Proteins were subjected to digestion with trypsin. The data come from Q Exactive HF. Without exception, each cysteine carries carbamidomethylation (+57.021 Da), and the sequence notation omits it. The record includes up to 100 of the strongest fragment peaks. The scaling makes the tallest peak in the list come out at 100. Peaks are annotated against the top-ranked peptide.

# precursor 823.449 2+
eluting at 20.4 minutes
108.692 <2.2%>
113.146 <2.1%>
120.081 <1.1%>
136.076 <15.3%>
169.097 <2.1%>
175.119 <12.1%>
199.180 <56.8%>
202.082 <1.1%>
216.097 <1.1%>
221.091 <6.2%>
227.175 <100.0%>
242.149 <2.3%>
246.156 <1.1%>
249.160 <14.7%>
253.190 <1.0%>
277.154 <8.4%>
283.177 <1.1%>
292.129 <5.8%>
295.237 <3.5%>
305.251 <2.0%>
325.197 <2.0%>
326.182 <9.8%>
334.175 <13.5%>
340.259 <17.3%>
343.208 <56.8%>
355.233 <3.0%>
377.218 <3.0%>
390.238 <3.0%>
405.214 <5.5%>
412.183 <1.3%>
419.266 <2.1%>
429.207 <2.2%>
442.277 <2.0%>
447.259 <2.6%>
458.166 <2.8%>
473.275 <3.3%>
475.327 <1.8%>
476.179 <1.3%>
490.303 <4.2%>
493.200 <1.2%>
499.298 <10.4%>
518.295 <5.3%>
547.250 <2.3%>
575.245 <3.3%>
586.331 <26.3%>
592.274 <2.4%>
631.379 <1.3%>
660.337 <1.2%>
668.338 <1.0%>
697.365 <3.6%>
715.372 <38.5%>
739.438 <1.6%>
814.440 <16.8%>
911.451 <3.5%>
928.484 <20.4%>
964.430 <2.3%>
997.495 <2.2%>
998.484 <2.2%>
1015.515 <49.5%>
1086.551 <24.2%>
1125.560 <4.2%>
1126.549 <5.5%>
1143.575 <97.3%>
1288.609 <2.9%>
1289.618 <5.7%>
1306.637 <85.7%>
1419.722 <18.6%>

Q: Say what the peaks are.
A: y1 = 175.119, y2 = 246.156, y3 = 343.208, y4 = 442.277, y5 = 499.298, y6 = 586.331, y7 = 715.372, y13 = 1419.722, b2 = 227.175, b3 = 390.238, y3-H2O = 325.197, y3-NH3 = 326.182, y7-H2O = 697.365, a2 = 199.180, p-H2O++ = 814.440, int. PA = 169.097, int. SN = 202.082, int. IY-CO = 249.160, int. IY = 277.154, imm. Y = 136.076

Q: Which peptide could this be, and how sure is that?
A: {"LIYRASNLESGVPAR": "high"}

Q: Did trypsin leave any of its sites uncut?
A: Total missed: 1 (after R4).

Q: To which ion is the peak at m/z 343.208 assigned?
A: The annotation at m/z 343.208 is y3, which stands for the last 3 residues (PAR), charge 1+.

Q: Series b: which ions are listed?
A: b2 and b3.

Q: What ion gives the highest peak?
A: The ion b2 accounts for m/z 227.175: the first 2 residues (LI), charge 1+.